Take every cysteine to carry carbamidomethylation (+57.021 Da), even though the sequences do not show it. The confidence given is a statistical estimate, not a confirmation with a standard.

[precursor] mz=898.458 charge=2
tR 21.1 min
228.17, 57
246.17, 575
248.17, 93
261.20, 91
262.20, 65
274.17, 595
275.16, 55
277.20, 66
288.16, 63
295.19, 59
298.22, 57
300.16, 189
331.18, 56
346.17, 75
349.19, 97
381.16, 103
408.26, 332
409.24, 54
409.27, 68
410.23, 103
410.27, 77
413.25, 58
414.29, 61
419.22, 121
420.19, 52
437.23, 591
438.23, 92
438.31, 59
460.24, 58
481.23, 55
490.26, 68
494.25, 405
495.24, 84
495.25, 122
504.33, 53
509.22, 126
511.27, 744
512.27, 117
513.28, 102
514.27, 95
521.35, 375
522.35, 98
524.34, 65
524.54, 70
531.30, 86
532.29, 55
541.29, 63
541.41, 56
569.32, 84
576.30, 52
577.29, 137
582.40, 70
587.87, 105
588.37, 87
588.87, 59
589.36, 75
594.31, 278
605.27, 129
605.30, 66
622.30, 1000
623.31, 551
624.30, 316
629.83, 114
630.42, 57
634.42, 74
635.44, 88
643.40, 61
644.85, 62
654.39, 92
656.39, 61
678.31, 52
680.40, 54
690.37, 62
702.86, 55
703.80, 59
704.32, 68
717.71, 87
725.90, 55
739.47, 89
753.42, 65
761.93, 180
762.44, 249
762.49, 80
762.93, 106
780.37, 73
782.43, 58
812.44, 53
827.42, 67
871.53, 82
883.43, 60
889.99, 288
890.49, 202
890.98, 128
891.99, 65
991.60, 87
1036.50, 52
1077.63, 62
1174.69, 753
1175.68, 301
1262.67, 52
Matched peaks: y2 +NK 261.20 | y3 +F 408.26 | y4 +L 521.35 | y5 +I 634.42 | y6 +Q 762.44 | y9 +SDI 1077.63 | y10 +P 1174.69 | y10^2 587.87 | y12^2 +GQ 680.40 | y13^2 +Y 761.93 | b2 +CI 274.17 | b3 +Y 437.23 | b4 +G 494.25 | b5 +Q 622.30 | y4-NH3 504.33 | b3-H2O 419.22 | b5-NH3 605.27 | a2 246.17 | a5 594.31 | b3 isotope 438.23 | b4 isotope 495.24 | y4 isotope 522.35 | y10 isotope 1175.68
Ranked matches:
* CIYGQPSDIQILFNK [99%]
Modifications: only the fixed ones
Backbone bonds with an ion: 10 of 14
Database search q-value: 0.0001
Protein: Nitrogen permease regulator 3 (NPR3, P38742)
Position in protein: 1090-1104
Taxon: Saccharomyces cerevisiae

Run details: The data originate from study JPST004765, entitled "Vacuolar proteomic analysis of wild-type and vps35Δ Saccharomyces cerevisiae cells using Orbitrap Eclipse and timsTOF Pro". Organism(s): Saccharomyces cerevisiae. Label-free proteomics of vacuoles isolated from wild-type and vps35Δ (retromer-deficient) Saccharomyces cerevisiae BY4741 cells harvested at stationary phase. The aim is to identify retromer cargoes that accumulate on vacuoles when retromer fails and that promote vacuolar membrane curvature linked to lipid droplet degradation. Conditions of this sample: strain: BY4741; material: isolated vacuoles; genotype: vps35 deletion; time: stationary phase. The protease here was trypsin. Low-resolution MS/MS; allow 0.5 m/z on fragment masses.